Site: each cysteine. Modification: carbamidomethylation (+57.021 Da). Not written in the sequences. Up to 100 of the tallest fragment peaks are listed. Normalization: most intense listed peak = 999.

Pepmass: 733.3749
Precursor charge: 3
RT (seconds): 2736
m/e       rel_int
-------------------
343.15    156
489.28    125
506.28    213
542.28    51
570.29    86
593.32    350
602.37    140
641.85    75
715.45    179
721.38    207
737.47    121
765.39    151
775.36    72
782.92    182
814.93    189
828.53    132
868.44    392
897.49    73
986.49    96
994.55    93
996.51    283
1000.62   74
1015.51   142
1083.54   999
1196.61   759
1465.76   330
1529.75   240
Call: NLDQVVSM(+15.99)VLSQFQSPHPR [confident]
Mods: oxidation on M8; Chemical formula: C95H152N28O30S; Calculated monoisotopic mass: 2197.0950 Da; Explained intensity: 75%; Backbone bonds with an ion: 9 of 18; Precursor neutral mass: 2197.103 Da; Stretches of unproven order: N1-V5, S7-V9, P16-R19
Annotated peaks:
y4: 506.28
y5: 593.32
y6: 721.38
y7: 868.44
y8: 996.51
y9: 1083.54
y9++: 542.28
y10: 1196.61
y13: 1529.75
y13++: 765.39
y14++: 814.93
b5: 570.29
y13-CH4SO: 1465.76
y14-CH4SO++: 782.92

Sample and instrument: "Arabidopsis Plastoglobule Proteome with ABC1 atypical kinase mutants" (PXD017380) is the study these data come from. Organism(s): Arabidopsis thaliana. Experimental condition: strain: Col-0; time: 2.5 weeks growth; medium: soil, 16 hour photoperiod. The protease used was trypsin. Acquired on Q Exactive.